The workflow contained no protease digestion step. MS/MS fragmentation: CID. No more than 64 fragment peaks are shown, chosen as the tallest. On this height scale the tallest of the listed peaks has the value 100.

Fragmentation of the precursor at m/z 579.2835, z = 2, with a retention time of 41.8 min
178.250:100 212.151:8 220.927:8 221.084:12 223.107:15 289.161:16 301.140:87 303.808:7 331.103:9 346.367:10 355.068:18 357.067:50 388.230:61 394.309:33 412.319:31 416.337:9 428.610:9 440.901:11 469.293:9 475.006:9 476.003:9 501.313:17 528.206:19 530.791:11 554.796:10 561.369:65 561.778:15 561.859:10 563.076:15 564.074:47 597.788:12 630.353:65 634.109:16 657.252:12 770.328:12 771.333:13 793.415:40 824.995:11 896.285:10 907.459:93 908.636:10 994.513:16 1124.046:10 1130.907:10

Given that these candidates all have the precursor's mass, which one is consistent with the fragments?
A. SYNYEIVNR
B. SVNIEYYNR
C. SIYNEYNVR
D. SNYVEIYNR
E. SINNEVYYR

A fits best. Matches among the b and y ions: 9 for A, 1 for B, 2 for C, 2 for D and 0 for E.

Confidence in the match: firm
Peaks accounted for:
a2 223.107
y2 289.161
y3 388.230
y4 501.313
b4 528.206
y5 630.353
b5 657.252
b6 770.328
y6 793.415
y7 907.459